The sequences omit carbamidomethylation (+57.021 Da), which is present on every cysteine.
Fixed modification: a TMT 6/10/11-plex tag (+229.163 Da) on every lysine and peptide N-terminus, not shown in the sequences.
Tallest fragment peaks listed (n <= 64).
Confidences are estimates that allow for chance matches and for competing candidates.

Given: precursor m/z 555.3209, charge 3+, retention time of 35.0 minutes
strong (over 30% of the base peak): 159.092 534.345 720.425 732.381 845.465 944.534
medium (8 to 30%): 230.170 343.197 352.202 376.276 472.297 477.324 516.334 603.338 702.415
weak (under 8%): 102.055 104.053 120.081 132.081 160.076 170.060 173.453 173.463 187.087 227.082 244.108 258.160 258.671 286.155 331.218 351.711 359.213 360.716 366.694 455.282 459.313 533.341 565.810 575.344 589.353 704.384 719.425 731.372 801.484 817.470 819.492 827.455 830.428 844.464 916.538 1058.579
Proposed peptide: ELMELVWGTK, probability 99%
Modified residues: only the fixed ones
Molecular formula: C71[13C]8H128N14[15N]2O20S
Calculated mass: 1662.9421 Da
Precursor mass error: -0.7 ppm
Cleavages seen: 9 of 9
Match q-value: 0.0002
Protein: Ubiquitin carboxyl-terminal hydrolase MINDY-3 (MINDY3, Q9H8M7)
Position in protein: 7-16
Precursor neutral mass: 1662.941 Da
Stretches of unproven order: none
Matched peaks: 102.055 immonium E, 104.053 immonium M, 159.092 immonium W, 230.170 cleaved tag, 244.108 internal WG, 258.160 internal VW-CO, 258.671 y3-H2O^2, 286.155 internal VW, 331.218 a1, 351.711 y4-H2O^2, 352.202 y4-NH3^2, 359.213 b1, 360.716 y4^2, 376.276 y1, 459.313 y2-H2O, 472.297 b2, 477.324 y2, 516.334 y3-H2O, 534.345 y3, 575.344 a3, 603.338 b3, 702.415 y4-H2O, 704.384 a4, 720.425 y4, 732.381 b4, 801.484 y5-H2O, 817.470 a5, 819.492 y5, 827.455 b5-H2O, 845.465 b5, 916.538 a6, 944.534 b6

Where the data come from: The sample comes from Homo sapiens. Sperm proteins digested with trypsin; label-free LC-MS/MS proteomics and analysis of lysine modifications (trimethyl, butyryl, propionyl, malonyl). The sample: material: sperm from semen; clinical group: normal. The sample was digested using trypsin. Instrument: Orbitrap Fusion; fragmentation: HCD.